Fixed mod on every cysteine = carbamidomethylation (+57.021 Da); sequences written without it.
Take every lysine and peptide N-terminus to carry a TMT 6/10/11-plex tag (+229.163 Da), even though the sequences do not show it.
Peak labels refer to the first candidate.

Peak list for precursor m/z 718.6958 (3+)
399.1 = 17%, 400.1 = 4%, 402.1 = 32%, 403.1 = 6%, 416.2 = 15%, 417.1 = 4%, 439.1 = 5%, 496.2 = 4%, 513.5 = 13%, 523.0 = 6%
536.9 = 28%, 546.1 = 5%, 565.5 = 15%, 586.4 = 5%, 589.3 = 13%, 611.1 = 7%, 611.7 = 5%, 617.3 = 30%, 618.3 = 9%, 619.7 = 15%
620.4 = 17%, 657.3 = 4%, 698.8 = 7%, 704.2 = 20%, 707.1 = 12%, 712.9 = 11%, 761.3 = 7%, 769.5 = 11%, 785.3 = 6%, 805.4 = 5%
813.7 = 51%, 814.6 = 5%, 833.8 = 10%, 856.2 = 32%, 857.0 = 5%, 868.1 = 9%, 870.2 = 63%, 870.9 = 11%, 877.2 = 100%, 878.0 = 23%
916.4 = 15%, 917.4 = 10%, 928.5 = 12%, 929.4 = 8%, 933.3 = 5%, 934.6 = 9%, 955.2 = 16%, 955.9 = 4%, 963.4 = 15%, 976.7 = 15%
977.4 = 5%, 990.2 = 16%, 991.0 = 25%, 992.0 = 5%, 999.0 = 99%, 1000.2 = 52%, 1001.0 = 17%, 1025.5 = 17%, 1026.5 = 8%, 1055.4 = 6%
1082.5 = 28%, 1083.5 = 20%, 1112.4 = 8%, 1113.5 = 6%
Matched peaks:
399.1 y4-NH3
400.1 y4-NH3 isotope
402.1 b2
403.1 b2 isotope
416.2 y4
417.1 y4 isotope
513.5 y11²⁺ or y16³⁺
536.9 b9²⁺ or y17³⁺
546.1 b4
565.5 b10²⁺
586.4 y6
589.3 a5
617.3 b5
618.3 b5 isotope
619.7 y13²⁺
657.3 y7
698.8 b13²⁺
769.5 y16²⁺
813.7 b16²⁺
833.8 y18²⁺
868.1 y19-H2O²⁺
870.2 b17²⁺
877.2 y19²⁺
916.4 b8
917.4 b8 isotope
928.5 y10
929.4 y10 isotope
934.6 y20²⁺
955.2 b19²⁺
1025.5 y11
1026.5 y11 isotope
1055.4 b9-NH3
1082.5 y12
1083.5 y12 isotope
Match: GDSGAP(+15.99)GERGPP(+15.99)GTAGIP(+15.99)GAR
Posterior probability: 0.75

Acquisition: Species sampled: Mus musculus. Digestion was done with trypsin. Setup: Orbitrap Fusion Lumos, CID. The fragment scans are low resolution (about ±0.5 m/z).